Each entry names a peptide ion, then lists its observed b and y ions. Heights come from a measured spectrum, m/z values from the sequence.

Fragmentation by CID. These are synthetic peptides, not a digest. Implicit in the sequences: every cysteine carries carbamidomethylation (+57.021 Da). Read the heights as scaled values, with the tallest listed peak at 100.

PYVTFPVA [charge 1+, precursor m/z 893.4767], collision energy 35
261.1234 6 b2
286.1761 8 y3
360.1918 18 b3
433.2445 10 y4
461.2395 8 b4
534.2922 5 y5
608.3079 100 b5
633.3607 2 y6
705.3607 6 b6
804.4291 20 b7

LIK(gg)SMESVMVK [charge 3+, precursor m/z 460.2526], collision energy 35
147.1128 4 y1
227.1754 24 b2
235.1603 4 b3(2+)
238.6487 2 y4(2+)
246.1812 9 y2
278.6763 4 b4(2+)
282.1647 8 y5(2+)
344.1965 13 b5(2+)
346.6860 6 y6(2+)
377.2217 28 y3
408.7178 35 b6(2+)
412.2062 9 y7(2+)
452.2339 13 b7(2+)
469.3133 8 b3
476.2901 17 y4
501.7681 9 b8(2+)
556.3453 9 b4
563.3221 59 y5
567.2883 34 b9(2+)
576.7912 100 y9(2+)
616.8225 10 b10(2+)
633.3333 26 y10(2+)
687.3858 8 b5
692.3647 33 y6
816.4284 5 b6
823.4052 3 y7
910.4373 1 y8

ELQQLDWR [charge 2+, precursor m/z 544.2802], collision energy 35
175.1190 9 y1
243.1339 5 b2
359.1876 3 y5(2+)
361.1983 66 y2
371.1925 7 b3
423.2169 34 y6(2+)
476.2252 100 y3
479.7589 4 y7(2+)
499.2511 7 b4
589.3093 51 y4
612.3351 10 b5
717.3679 49 y5
727.3621 14 b6
845.4265 12 y6
913.4414 2 b7
958.5105 1 y7

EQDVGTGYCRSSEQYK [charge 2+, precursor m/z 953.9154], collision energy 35
310.1761 4 y2
438.2347 3 y3
567.2773 2 y4
639.2826 1 y10(2+)
654.3093 2 y5
689.8065 3 y11(2+)
718.3171 12 y12(2+)
741.3414 4 y6
767.8514 100 y13(2+)
799.3310 2 b14(2+)
825.3649 17 y14(2+)
850.3577 1 b8
880.8627 10 b15(2+)
889.3941 16 y15(2+)
897.4424 3 y7
1057.4731 5 y8
1166.4895 3 b10
1220.5365 3 y9
1253.5215 2 b11
1277.5579 7 y10
1340.5536 2 b12
1378.6056 3 y11
1435.6271 12 y12
1469.5962 10 b13
1534.6954 1 y13
1597.6548 8 b14
1649.7224 2 y14
1760.7180 3 b15

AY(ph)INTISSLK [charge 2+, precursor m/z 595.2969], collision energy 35
260.1969 11 y2
315.0740 97 b2
324.7000 3 y6(2+)
347.2289 14 y3
428.1581 44 b3
434.2609 87 y4
438.2635 4 y8(2+)
542.2010 33 b4
547.3450 73 y5
559.7783 15 y9(2+)
643.2487 19 b5
648.3926 50 y6
756.3328 23 b6
762.4356 87 y7
843.3648 8 b7
875.5197 100 y8
930.3969 9 b8
1043.4810 15 b9
1118.5493 5 y9

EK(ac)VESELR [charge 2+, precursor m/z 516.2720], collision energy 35
175.1190 7 y1
288.2030 23 y2
300.1554 9 b2
317.1638 2 y5(2+)
366.6980 1 y6(2+)
399.2238 9 b3
417.2456 16 y3
451.7507 5 y7(2+)
504.2776 64 y4
615.2985 7 b5
633.3203 100 y5
732.3887 72 y6
744.3410 4 b6
857.4251 2 b7
902.4942 1 y7

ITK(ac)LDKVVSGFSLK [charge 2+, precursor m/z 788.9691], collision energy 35
260.1969 7 y2
347.2289 15 y3
369.2133 8 y7(2+)
385.2445 25 b3
470.2973 7 b8(2+)
482.7949 1 y9(2+)
494.2973 7 y4
498.3286 14 b4
513.8134 1 b9(2+)
540.3084 5 y10(2+)
542.3240 1 b10(2+)
551.3188 27 y5
596.8505 2 y11(2+)
613.3555 26 b5
615.8583 3 b11(2+)
638.3508 62 y6
659.3743 6 b12(2+)
681.9032 100 y12(2+)
715.9163 5 b13(2+)
732.4271 88 y13(2+)
737.4192 85 y7
741.4505 13 b6
836.4876 65 y8
840.5189 42 b7
939.5873 48 b8
964.5826 80 y9
1026.6194 14 b9
1079.6095 100 y10
1083.6409 6 b10
1192.6936 75 y11
1230.7092 17 b11
1317.7413 13 b12
1362.7991 10 y12
1430.8253 15 b13

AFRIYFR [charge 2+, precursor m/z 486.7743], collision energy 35
175.1190 39 y1
219.1128 13 b2
322.1874 19 y2
326.1843 1 b5(2+)
375.2139 41 b3
377.7216 18 y5(2+)
399.7185 2 b6(2+)
451.2558 28 y6(2+)
488.2980 1 b4
598.3348 100 y4
651.3613 47 b5
754.4359 3 y5
798.4297 76 b6

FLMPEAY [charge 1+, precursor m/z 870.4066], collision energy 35
392.2002 3 b3
479.2137 100 y4
610.2542 25 y5
618.2956 5 b5
689.3327 60 b6

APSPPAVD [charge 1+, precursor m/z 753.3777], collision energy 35
353.1819 5 b4
401.2031 5 y4
450.2347 2 b5
498.2558 100 y5
521.2719 10 b6
585.2878 18 y6
620.3402 58 b7
682.3406 3 y7

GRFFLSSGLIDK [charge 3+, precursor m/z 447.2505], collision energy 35
147.1128 7 y1
244.6576 7 y4(2+)
262.1397 13 y2
273.1683 7 y5(2+)
311.1790 98 b5(2+)
316.6843 43 y6(2+)
354.6950 87 b6(2+)
360.2003 93 y7(2+)
361.1983 37 b3
375.2238 74 y3
398.2110 37 b7(2+)
416.7424 9 y8(2+)
426.7218 26 b8(2+)
483.2638 52 b9(2+)
488.3079 26 y4
508.2667 26 b4
539.8058 15 b10(2+)
545.3293 93 y5
563.8108 7 y10(2+)
597.3193 9 b11(2+)
621.3508 80 b5
632.3614 78 y6
708.3828 24 b6
719.3934 100 y7
795.4148 4 b7